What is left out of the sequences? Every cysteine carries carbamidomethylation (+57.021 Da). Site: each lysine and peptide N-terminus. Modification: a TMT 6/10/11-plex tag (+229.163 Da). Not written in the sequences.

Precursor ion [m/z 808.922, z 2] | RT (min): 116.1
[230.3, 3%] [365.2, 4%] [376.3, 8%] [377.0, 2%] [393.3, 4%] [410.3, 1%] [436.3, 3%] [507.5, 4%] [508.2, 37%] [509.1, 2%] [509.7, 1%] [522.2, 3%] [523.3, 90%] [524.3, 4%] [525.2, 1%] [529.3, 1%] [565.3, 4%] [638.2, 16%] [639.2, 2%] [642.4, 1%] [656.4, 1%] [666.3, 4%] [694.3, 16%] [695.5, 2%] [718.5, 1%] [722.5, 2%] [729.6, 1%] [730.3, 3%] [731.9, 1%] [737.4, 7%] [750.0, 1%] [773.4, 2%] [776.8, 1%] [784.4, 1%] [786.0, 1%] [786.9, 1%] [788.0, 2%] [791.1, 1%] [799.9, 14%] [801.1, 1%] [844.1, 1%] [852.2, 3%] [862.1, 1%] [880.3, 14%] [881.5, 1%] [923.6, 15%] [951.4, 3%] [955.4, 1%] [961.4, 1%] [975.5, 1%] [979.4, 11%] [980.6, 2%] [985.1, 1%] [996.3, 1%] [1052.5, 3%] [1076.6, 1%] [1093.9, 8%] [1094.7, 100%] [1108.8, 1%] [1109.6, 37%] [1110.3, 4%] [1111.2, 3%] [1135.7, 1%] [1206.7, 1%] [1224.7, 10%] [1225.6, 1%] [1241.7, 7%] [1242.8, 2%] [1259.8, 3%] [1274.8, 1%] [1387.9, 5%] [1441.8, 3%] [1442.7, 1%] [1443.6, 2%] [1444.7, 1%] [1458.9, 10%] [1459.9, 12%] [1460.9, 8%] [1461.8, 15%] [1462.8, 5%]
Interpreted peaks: 376.3 (y1), 523.3 (y2), 638.2 (y3), 737.4 (y4), 923.6 (y5), 1052.5 (y6), 1109.6 (y7), 1224.7 (y8), 393.3 (b1), 508.2 (b2), 565.3 (b3), 694.3 (b4), 880.3 (b5), 979.4 (b6), 1094.7 (b7), 1241.7 (b8), 365.2 (a1), 666.3 (a4), 951.4 (a6), 799.9 (parent-18^2+), 509.1 (b2 M+1), 524.3 (y2 M+1), 639.2 (y3 M+1), 695.5 (b4 M+1), 881.5 (b5 M+1), 980.6 (b6 M+1), 1225.6 (y8 M+1), 1242.8 (b8 M+1)
Proposed peptide: YDGEWVDFK 99%
Bonds covered: 8 of 8
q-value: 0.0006
Species: Paratrimastix pyriformis
Measured neutral mass: 1615.829 Da
Residues the ladder does not order: none

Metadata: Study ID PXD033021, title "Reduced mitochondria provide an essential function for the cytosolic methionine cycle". The analysed material came from Paratrimastix pyriformis. The proteins had been digested by trypsin. Precursors were fragmented using CID; instrument: Orbitrap Fusion. Low-resolution MS/MS; allow 0.5 m/z on fragment masses.